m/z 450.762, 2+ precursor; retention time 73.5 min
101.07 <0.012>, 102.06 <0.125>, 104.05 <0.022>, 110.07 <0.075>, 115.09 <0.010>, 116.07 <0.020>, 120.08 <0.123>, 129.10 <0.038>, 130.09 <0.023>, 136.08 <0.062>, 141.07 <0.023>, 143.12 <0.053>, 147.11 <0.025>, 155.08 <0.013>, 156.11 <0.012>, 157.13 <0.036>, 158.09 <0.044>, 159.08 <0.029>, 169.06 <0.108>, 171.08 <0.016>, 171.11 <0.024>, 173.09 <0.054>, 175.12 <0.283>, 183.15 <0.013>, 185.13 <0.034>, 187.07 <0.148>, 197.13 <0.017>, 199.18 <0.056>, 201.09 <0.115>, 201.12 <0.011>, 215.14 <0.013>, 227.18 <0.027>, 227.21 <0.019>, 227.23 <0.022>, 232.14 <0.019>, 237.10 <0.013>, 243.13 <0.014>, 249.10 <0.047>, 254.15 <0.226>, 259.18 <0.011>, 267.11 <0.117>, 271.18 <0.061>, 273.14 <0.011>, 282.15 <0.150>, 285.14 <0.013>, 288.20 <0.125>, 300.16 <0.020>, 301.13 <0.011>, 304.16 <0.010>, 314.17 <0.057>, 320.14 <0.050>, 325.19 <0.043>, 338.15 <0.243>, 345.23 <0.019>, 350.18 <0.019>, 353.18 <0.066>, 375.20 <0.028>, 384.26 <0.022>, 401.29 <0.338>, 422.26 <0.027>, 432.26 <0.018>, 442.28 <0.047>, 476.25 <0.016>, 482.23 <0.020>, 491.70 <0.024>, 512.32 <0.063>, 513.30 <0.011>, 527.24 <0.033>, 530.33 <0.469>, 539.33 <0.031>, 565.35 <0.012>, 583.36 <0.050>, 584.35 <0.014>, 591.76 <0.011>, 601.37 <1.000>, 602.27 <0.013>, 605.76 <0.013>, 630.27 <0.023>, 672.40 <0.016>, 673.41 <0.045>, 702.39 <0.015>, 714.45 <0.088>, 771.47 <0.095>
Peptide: EGIAELLR [secure]
Modifications: none | Matched intensity: 68% | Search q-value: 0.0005 | Source protein: Collagen alpha-1(VI) chain (col6a1, A0AB32U3A8) | Protein positions: 132-139 | Stretches of unproven order: none
Ion assignments: 102.06 [a1] | 143.12 [internal GI-CO] | 157.13 [internal IA-CO] | 158.09 [y1-NH3] | 159.08 [a2] | 169.06 [b2-H2O] | 171.11 [internal GI] | 173.09 [internal AE-CO] | 175.12 [y1] | 185.13 [internal IA] | 187.07 [b2] | 199.18 [internal LL-CO] | 201.09 [internal AE] | 215.14 [internal EL-CO] | 227.18 [internal LL] | 243.13 [internal EL] | 271.18 [y2-NH3] | 282.15 [b3-H2O] | 288.20 [y2] | 300.16 [b3] | 314.17 [internal IAE] | 353.18 [b4-H2O] | 384.26 [y3-NH3] | 401.29 [y3] | 482.23 [b5-H2O] | 512.32 [y4-H2O] | 513.30 [y4-NH3] | 530.33 [y4] | 583.36 [y5-H2O] | 584.35 [y5-NH3] | 601.37 [y5] | 714.45 [y6] | 771.47 [y7]

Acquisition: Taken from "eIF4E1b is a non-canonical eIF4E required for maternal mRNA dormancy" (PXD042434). organism=Danio rerio. The proteins had been digested by trypsin. Ion dissociation was performed by HCD.